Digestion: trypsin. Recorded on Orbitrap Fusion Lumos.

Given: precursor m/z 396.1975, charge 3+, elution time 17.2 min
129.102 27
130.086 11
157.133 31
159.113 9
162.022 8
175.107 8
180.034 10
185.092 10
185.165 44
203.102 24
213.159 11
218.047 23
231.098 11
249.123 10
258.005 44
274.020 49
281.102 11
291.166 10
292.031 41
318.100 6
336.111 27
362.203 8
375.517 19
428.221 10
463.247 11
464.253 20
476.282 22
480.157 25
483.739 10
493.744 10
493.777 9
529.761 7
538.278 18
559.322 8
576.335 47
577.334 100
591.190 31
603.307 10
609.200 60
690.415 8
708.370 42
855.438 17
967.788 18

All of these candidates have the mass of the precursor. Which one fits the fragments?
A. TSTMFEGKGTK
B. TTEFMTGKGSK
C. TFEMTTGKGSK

It's B: TTEFMTGKGSK.

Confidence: near certain
Peaks accounted for:
ion	m/z
y1-H2O	129.102
y1-NH3	130.086
a2	175.107
b2-H2O	185.092
b2	203.102
y3	291.166
y8++	428.221
y5	476.282
y9-H2O++	483.739
y6-H2O	559.322
y6	577.334
y7	708.370
y8	855.438